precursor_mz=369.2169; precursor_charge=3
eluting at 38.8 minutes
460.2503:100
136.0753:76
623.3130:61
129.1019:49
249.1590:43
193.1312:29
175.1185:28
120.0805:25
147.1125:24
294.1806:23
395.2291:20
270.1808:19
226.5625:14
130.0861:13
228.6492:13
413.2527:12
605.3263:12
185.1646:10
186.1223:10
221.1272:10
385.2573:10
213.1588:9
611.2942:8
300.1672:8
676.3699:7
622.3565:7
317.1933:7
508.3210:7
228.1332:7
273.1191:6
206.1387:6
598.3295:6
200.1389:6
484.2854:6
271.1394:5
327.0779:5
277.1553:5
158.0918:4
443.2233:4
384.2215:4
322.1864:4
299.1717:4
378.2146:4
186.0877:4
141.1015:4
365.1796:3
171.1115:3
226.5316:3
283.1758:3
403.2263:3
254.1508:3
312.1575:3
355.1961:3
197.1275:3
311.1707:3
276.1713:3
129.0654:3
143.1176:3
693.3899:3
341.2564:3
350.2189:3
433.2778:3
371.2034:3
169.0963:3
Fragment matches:
120.0805,immonium F
129.1019,y1-18
130.0861,y1-17
147.1125,y1
169.0963,b2-17
186.1223,b2
228.1332,internal GGI
276.1713,y2-18
277.1553,y2-17
294.1806,y2
299.1717,internal IAN
300.1672,b4
385.2573,a5
395.2291,y3
413.2527,b5
484.2854,b6
508.3210,y4
598.3295,b7
605.3263,y5-17
622.3565,y5
676.3699,y6-17
693.3899,y6
Peptide: GKGGIANLTFK (secure)
Modifications: none
Elemental formula: C50H84N14O14
Monoisotopic mass: 1104.6291 Da
Error: -0.2 ppm
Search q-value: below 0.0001
Taxon: Fervidobacterium pennivorans
Termini: one end was not made by the enzyme
Residues the ladder does not order: G1-K2

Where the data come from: The sample was sourced from Fervidobacterium pennivorans DSM 9078. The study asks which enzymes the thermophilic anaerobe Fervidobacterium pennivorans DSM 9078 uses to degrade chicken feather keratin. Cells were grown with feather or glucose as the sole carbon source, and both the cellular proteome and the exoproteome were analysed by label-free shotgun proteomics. Sample conditions: strain: DSM 9078; genome: CP003260. Protease for the digest: trypsin. Tandem mass spectra were obtained on Orbitrap Exploris 480.